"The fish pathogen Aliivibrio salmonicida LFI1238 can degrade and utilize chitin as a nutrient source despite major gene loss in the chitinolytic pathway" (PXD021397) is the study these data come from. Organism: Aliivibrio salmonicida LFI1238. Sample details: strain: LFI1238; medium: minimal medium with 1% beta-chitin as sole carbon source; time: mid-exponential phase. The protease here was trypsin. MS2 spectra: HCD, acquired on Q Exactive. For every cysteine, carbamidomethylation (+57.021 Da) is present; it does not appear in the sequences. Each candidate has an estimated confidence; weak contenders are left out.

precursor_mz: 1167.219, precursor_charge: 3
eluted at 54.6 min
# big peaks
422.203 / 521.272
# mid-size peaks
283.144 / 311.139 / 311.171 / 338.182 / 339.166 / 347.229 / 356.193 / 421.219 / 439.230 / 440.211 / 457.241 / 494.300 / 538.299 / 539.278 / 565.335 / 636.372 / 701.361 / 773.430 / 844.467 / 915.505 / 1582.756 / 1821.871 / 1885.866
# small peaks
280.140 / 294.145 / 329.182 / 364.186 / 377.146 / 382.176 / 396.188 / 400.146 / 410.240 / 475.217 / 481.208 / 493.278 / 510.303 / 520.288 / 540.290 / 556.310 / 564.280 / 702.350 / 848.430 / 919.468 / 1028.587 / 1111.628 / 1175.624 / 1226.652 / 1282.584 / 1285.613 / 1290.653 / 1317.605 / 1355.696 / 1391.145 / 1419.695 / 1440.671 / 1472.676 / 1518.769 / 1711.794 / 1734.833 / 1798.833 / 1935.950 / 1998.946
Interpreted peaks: b4-H2O = 439.230, b5-H2O = 538.299, VQT-H2O internal = 311.171, b3-NH3 = 339.166, y7 = 773.430, y8 = 844.467, y17 = 1885.866, b3 = 356.193, y5 = 565.335, b4-NH3 = 440.211, y6 = 636.372, y9 = 915.505, y4 = 494.300, y3 = 347.229, b4 = 457.241, b3-H2O = 338.182, y17-CH4SO = 1821.871, YF internal = 311.139, YF-CO internal = 283.144, b5-NH3 = 539.278, y14 = 1582.756, b6-H2O = 701.361, VQT internal = 329.182, y16 = 1798.833, y12 = 1290.653, y11 = 1175.624, y13 = 1419.695, b5 = 556.310, y24++ = 1317.605, y11-CH4SO = 1111.628, y10 = 1028.587, b6-NH3 = 702.350, y12-CH4SO = 1226.652, YFA internal = 382.176, y16-CH4SO = 1734.833, y26++ = 1472.676, y14-CH4SO = 1518.769, b7-H2O = 848.430, FDN internal = 377.146, y25++ = 1391.145, b8-H2O = 919.468, y18 = 1998.946, y24-CH4SO++ = 1285.613, AAH internal = 280.140, y15 = 1711.794, y26-CH4SO++ = 1440.671, TVY internal = 364.186, FAFD internal = 481.208, y13-CH4SO = 1355.696
Top candidate: QVQTVYFAFDNSTISSEYEDM(ox)LAAHAAFLSK
Confidence: almost certain
Modifications: oxidation on M21
Formula: C157H231N37O52S
Calculated mass: 3498.6290 Da
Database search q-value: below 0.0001
Protein: Peptidoglycan-associated lipoprotein (pal, B6EGK4)
Species: Aliivibrio salmonicida
Observed mass: 3498.635 Da
Residues the ladder does not order: Q1-Q3, A8-T13, L29-K31